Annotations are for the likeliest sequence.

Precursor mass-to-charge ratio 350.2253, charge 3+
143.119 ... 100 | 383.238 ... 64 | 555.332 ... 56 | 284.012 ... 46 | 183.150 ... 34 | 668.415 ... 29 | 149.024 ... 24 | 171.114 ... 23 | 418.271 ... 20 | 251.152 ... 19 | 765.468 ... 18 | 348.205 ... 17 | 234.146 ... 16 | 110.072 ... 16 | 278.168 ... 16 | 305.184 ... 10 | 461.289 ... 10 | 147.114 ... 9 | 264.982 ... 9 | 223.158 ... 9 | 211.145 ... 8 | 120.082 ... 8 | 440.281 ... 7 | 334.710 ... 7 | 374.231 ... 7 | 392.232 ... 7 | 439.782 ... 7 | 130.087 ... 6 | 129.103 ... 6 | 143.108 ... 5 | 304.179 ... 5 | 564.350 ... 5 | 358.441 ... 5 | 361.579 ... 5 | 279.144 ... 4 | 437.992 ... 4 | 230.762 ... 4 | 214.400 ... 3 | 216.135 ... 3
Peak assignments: {"110.07": "immonium H", "129.10": "y1-H2O", "130.09": "y1-NH3", "143.12": "a2", "147.11": "y1", "171.11": "b2", "183.15": "int LP-CO", "211.15": "int LP", "216.14": "y2-H2O", "223.16": "int LH-CO", "234.15": "y2", "251.15": "int LH", "278.17": "y5²⁺", "305.18": "y3", "334.71": "y6²⁺", "348.21": "int PLH", "374.23": "y7-H2O²⁺", "383.24": "y7²⁺", "418.27": "y4", "439.78": "y8²⁺", "440.28": "y8²⁺ iso1", "461.29": "int LPLH", "555.33": "y5", "668.42": "y6", "765.47": "y7"}
Call: GLLPLHIASK
Estimated confidence: secure, 99%
Chemical formula: C49H85N13O12
Calculated mass: 1047.6441 Da
Intensity explained: 80%
Bond coverage: 8 of 9
Stretches of unproven order: G1-L2

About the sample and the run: The material is from Homo sapiens. Acquired with HCD fragmentation.